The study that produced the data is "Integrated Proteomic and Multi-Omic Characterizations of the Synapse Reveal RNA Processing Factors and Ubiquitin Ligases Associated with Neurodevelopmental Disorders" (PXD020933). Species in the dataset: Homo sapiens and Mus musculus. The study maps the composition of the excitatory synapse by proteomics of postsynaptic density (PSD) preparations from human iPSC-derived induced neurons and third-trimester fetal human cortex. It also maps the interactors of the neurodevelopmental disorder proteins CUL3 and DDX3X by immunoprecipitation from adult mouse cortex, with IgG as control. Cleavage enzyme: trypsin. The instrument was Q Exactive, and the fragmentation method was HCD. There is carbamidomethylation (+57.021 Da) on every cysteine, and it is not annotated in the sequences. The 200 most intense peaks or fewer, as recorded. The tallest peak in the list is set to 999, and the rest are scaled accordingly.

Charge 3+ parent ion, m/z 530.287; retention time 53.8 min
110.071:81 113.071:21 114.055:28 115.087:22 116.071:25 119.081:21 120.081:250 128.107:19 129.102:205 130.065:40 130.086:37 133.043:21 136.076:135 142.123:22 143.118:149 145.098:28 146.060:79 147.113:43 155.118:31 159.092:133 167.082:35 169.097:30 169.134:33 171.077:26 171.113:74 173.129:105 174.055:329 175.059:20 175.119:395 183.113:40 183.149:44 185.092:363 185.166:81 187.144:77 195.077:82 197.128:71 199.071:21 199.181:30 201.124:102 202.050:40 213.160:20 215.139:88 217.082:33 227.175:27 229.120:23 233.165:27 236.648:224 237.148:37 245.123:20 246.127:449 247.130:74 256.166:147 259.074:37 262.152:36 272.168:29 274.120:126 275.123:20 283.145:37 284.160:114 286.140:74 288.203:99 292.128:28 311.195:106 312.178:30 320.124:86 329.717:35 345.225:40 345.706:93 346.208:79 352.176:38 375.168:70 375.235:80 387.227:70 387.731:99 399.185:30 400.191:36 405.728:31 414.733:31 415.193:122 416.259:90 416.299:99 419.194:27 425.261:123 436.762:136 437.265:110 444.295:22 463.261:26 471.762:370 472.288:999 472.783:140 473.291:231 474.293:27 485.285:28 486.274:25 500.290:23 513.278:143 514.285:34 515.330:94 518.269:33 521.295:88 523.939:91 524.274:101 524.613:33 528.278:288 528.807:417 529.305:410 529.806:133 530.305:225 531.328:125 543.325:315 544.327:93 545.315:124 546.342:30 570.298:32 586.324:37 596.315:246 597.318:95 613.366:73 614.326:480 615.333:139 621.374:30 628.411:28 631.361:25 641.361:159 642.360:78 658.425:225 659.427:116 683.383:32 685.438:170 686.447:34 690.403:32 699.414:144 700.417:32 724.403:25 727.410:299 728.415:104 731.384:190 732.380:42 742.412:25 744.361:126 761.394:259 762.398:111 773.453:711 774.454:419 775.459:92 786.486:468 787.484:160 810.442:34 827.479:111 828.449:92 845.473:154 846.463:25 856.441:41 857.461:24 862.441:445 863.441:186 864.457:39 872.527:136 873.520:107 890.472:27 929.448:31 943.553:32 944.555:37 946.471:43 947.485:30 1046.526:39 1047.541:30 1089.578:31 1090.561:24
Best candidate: NRELTITW[Dioxidation]APLSR
Assignment confidence: strong, 90%
Competing matches: none
Mods: dioxidation on W8
Molecular formula: C69H113N21O22
Calculated monoisotopic mass: 1587.8369 Da
Bond coverage: 10 of 12
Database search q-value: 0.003
Precursor neutral mass: 1587.839 Da
Matched peaks:
  175.119 y1
  262.152 y2
  375.235 y3
  472.288 y4
  236.648 y4++
  543.325 y5
  272.168 y5++
  761.394 y6
  862.441 y7
  400.191 b3
  513.278 b4
  614.326 b5
  727.410 b6
  828.449 b7
  414.733 b7++
  1046.526 b8
  245.123 y2-NH3
  744.361 y6-NH3
  586.324 y10-H2O++
  596.315 b5-H2O
  810.442 b7-H2O
  405.728 b7-H2O++
  485.285 a4
  699.414 a6
  159.092 imm. W
  237.148 y4++ 13C
  473.291 y4 13C
  474.293 y4 13C2
  514.285 b4 13C
  544.327 y5 13C
  597.318 b5-H2O 13C
  615.333 b5 13C
  700.417 a6 13C
  728.415 b6 13C
  762.398 y6 13C
  863.441 y7 13C